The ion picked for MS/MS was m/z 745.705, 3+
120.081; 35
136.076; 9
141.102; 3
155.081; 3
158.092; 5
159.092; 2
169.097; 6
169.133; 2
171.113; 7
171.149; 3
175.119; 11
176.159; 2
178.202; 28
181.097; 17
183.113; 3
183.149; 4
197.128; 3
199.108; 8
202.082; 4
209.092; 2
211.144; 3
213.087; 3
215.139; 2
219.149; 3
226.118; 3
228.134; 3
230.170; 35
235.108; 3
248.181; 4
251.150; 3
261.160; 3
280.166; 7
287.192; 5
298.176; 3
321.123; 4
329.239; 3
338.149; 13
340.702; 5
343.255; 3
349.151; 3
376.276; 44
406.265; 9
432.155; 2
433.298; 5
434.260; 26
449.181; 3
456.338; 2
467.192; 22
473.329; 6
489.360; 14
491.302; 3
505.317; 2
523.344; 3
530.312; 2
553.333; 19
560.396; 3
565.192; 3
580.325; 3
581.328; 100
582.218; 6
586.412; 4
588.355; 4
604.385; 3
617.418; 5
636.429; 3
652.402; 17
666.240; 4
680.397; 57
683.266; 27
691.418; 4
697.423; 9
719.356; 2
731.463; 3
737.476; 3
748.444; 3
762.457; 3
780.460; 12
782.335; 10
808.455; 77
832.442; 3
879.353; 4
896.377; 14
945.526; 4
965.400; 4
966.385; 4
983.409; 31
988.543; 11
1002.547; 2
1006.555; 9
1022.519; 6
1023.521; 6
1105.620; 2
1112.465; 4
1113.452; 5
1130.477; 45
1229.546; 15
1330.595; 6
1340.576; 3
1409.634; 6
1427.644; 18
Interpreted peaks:
* 175.119 = y1+ +R
* 338.149 = y2+ +M[Dioxidation]
* 467.192 = y3+ +E
* 582.218 = y4+ +D
* 683.266 = y5+ +T
* 782.335 = y6+ +V
* 896.377 = y7+ +N
* 983.409 = y8+ +S
* 1130.477 = y9+ +F
* 1229.546 = y10+ +V
* 1330.595 = y11+ +T
* 1427.644 = y12+ +P
* 287.192 = b1+ +[TMT6plex]-G
* 434.260 = b2+ +F
* 581.328 = b3+ +F
* 680.397 = b4+ +V
* 808.455 = b5+ +Q
* 1006.555 = b7+ +PT
* 1105.620 = b8+ +V
* 158.092 = y1-NH3+
* 321.123 = y2-NH3+
* 449.181 = y3-H2O+
* 565.192 = y4-NH3+
* 666.240 = y5-NH3+
* 879.353 = y7-NH3+
* 965.400 = y8-H2O+
* 966.385 = y8-NH3+
* 1112.465 = y9-H2O+
* 1113.452 = y9-NH3+
* 1409.634 = y12-H2O+
* 988.543 = b7-H2O+
* 406.265 = a2+
* 553.333 = a3+
* 652.402 = a4+
* 780.460 = a5+
* 171.113 = PT-CO internal
* 181.097 = PT-H2O internal
* 199.108 = PT internal
* 202.082 = SN internal
* 226.118 = QP internal
* 228.134 = VQ internal
* 235.108 = FS internal
* 280.166 = PTV-H2O internal
* 298.176 = PTV internal
* 349.151 = FSN internal
* 120.081 = Imm-F
* 230.170 = whole tag
Hits:
#1 [TMT6plex]-GFFVQPTVFSNVTDEM[Dioxidation]R (confidence 90%)
Mods: a TMT 6/10/11-plex tag on the N-terminus and dioxidation on M16
Calculated mass: 2234.0881 Da
Matched intensity: 74%
Bond coverage: 16 of 16
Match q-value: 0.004
Order not shown by the fragments: none

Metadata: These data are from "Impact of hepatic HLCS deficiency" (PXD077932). Material from Mus musculus was analysed. Digestion protease: trypsin. Peptides were fragmented with HCD and the spectra were recorded on Orbitrap Fusion Lumos.